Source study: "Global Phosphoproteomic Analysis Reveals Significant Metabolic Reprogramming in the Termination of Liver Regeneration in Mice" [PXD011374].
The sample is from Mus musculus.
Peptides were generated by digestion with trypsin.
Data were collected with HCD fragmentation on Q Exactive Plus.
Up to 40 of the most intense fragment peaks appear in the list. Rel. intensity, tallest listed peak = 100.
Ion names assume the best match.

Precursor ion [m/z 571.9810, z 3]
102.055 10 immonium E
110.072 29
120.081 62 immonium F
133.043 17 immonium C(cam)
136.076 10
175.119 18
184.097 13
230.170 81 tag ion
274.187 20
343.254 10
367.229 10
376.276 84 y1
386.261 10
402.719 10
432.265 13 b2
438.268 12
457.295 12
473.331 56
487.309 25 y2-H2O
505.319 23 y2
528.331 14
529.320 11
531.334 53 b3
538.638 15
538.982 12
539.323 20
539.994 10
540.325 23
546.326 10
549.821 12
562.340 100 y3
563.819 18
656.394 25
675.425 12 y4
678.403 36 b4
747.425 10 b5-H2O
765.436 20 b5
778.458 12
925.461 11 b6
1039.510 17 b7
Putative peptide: (+229.16)-TTVFSC(+57.02)NLGEK(+229.16) (0.99)
Precursor error: +2.3 ppm
Bond coverage: 9 of 10
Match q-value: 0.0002
Measured neutral mass: 1712.921 Da
Order taken from the database: T1-T2